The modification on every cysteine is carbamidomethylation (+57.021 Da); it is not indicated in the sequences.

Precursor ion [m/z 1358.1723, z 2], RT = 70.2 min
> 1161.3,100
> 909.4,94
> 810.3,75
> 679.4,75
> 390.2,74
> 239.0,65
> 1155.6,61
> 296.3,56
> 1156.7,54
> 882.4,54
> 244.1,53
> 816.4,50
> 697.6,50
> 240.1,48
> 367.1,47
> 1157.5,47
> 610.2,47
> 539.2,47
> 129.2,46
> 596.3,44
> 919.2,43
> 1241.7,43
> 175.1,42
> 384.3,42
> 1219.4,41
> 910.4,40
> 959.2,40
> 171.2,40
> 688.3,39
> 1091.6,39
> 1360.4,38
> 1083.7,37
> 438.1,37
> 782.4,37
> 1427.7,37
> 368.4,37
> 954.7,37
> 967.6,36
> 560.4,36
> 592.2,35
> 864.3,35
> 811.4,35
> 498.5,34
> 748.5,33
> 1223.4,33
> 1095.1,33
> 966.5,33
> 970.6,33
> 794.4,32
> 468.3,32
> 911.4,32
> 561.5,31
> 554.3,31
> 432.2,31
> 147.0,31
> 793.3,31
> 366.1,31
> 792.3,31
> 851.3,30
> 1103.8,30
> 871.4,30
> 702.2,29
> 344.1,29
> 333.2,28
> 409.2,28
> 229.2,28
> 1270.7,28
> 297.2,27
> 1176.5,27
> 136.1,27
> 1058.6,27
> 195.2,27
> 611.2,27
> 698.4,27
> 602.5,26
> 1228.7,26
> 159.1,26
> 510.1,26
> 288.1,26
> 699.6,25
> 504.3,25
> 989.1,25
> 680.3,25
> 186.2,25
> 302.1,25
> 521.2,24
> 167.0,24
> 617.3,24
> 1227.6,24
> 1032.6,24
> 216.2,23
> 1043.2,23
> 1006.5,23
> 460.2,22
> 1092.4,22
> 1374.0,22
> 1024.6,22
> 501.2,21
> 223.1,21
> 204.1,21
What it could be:
1. THGAGDASLVGPEPEAAPIEQQGLGWK (prob. 0.99)
Modifications: none
Formula: C119H183N33O40
Monoisotopic mass: 2714.3300 Da
Mass error: +0.0 ppm
Fragment annotation: 147.0 y1; 333.2 y2; 390.2 y3; 560.4 y5; 688.3 y6; 816.4 y7; 1058.6 y9; 1155.6 y10; 239.0 b2; 367.1 b4; 539.2 b6; 610.2 b7; 810.3 b9; 909.4 b10; 966.5 b11; 521.2 b6-18; 592.2 b7-18; 792.3 b9-18; 159.1 Imm-W; 811.4 b9 M+1; 910.4 b10 M+1; 1156.7 y10 M+1

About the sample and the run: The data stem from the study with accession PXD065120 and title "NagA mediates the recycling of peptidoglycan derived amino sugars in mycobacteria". Organism: Mycolicibacterium smegmatis. Sample conditions: material: whole cells; medium: Middlebrook 7H9; time: mid-exponential phase (OD600 0.8); genotype: nagA deletion mutant. Peptides were generated by digestion with trypsin. The spectra were recorded on Orbitrap Fusion. Fragment tolerance: 0.5 m/z.